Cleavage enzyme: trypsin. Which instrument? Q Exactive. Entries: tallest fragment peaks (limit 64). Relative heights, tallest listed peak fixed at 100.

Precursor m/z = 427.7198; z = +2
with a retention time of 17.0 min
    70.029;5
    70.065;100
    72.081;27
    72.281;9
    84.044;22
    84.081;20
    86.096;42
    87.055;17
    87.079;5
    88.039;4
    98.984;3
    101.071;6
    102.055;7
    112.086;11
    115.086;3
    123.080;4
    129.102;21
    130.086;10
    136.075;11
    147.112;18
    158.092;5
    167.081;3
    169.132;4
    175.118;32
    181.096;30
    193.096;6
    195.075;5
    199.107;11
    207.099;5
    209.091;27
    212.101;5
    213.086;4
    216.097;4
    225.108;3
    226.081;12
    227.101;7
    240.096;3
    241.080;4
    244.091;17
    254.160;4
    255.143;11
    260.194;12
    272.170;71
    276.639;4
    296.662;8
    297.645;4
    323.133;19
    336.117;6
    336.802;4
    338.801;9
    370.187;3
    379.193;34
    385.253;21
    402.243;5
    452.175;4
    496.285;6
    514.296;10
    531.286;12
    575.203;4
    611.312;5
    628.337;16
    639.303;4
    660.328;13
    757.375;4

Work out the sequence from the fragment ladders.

With m/z 427.7198 and charge 2+, the precursor has a neutral mass of 853.425 Da.

y-ion series, C-terminus onward, starting at 19.018 (water plus a proton):
y1 175.118: +156.100 = R
y2 272.170: +97.052 = P
y3 385.253: +113.083 = L/I
y4 514.296: +129.043 = E
y5 628.337: +114.041 = N
Delta (MH+ - last y): 226.10 = a gap that may be E + P (this step gives no order)

From these steps alone: (226.10 Da)NELPR. Mass does not tell L from I, so L stands for either.

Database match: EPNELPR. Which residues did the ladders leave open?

226.10: EP, 226.095 by calculation
Whole peptide: calculated 853.429 Da, measured 853.425.

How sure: 0.99
Annotation: 175.118 is y1; 272.170 is y2; 385.253 is y3; 514.296 is y4; 628.337 is y5; 227.101 is b2; 158.092 is y1-NH3; 254.160 is y2-H2O; 255.143 is y2-NH3; 496.285 is y4-H2O; 611.312 is y5-NH3; 209.091 is b2-H2O; 323.133 is b3-H2O; 452.175 is b4-H2O; 102.055 is a1; 199.107 is a2; 212.101 is PN internal; 216.097 is NE-CO internal; 226.081 is NE-H2O internal; 244.091 is NE internal; 70.065 is imm(P); 84.044 is imm(E-H2O); 86.096 is imm(L/I); 87.055 is imm(N); 112.086 is imm(R-NH3)